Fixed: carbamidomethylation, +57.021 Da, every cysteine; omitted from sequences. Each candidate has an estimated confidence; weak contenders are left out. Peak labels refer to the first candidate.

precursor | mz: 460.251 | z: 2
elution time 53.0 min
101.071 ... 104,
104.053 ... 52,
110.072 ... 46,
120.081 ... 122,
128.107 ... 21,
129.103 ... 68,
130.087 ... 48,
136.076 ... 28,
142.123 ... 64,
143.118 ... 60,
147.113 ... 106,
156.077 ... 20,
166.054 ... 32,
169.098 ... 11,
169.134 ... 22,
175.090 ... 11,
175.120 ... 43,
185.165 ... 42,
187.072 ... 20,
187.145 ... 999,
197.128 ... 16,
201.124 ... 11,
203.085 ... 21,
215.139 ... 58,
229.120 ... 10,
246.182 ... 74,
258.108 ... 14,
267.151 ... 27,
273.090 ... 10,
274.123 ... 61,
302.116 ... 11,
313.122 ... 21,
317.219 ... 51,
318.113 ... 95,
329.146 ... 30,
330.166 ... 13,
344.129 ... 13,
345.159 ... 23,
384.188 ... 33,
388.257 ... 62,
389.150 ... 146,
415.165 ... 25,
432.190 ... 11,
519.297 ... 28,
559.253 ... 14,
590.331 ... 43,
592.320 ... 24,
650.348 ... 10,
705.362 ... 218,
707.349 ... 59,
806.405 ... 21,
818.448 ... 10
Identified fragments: 147.113 y1+ | 246.182 y2+ | 317.219 y3+ | 388.257 y4+ | 519.297 y5+ | 590.331 y6+ | 705.362 y7+ | 818.448 y8+ | 215.139 b2+ | 330.166 b3+ | 129.103 y1-H2O+ | 130.087 y1-NH3+ | 197.128 b2-H2O+ | 187.145 a2+ | 175.090 internal AM-CO | 187.072 internal DA | 201.124 internal ID-CO | 203.085 internal AM | 229.120 internal ID | 274.123 internal AMA | 318.113 internal DAM | 345.159 internal AMAA | 389.150 internal DAMA | 104.053 immonium M
Potential peptides:
  TIDAMAAVK: firm, 99%
Modifications: none; Theoretical neutral mass: 918.4845 Da; Bonds covered: 8 of 8; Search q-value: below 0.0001; Observed mass: 918.487 Da; Residues the ladder does not order: none

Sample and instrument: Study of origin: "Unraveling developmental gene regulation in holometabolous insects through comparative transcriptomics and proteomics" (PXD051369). The material is from Bombyx mori. Proteins were subjected to digestion with trypsin. Spectra from Orbitrap Exploris 480, fragmentation method HCD.